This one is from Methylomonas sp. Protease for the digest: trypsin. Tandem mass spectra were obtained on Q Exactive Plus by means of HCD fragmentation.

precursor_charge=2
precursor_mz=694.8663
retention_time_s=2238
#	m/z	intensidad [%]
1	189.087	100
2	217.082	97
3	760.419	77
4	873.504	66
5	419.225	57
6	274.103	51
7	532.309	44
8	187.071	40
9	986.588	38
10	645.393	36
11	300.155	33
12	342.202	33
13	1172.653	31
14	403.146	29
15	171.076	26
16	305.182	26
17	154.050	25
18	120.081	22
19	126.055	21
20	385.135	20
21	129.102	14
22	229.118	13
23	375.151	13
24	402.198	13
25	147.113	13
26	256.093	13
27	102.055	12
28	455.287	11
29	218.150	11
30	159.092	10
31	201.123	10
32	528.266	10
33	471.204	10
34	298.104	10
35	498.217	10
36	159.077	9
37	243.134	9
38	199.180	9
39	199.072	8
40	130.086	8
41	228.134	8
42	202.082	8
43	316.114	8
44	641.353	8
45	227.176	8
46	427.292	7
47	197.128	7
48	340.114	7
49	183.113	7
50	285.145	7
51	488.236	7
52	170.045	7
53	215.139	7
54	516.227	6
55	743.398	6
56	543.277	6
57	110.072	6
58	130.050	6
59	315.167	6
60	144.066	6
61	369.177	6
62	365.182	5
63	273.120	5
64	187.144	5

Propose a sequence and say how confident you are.
SEGELLDIINSAK [99%]

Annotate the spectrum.
- 147.113: y1
- 218.150: y2
- 305.182: y3
- 419.225: y4
- 532.309: y5
- 645.393: y6
- 760.419: y7
- 873.504: y8
- 986.588: y9
- 1172.653: y11
- 217.082: b2
- 274.103: b3
- 403.146: b4
- 516.227: b5
- 129.102: y1-H2O
- 130.086: y1-NH3
- 201.123: y2-NH3
- 402.198: y4-NH3
- 743.398: y7-NH3
- 199.072: b2-H2O
- 256.093: b3-H2O
- 385.135: b4-H2O
- 498.217: b5-H2O
- 189.087: a2
- 375.151: a4
- 488.236: a5
- 159.077: int(SA)
- 187.071: int(EG)
- 199.180: int(LL-CO)
- 202.082: int(NS)
- 215.139: int(EL-CO)
- 227.176: int(LL)
- 228.134: int(IN)
- 229.118: int(LD)
- 243.134: int(EL)
- 273.120: int(NSA)
- 298.104: int(EGE-H2O)
- 300.155: int(GEL)
- 315.167: int(INS)
- 316.114: int(EGE)
- 342.202: int(LLD)
- 455.287: int(LLDI)
- 102.055: immonium E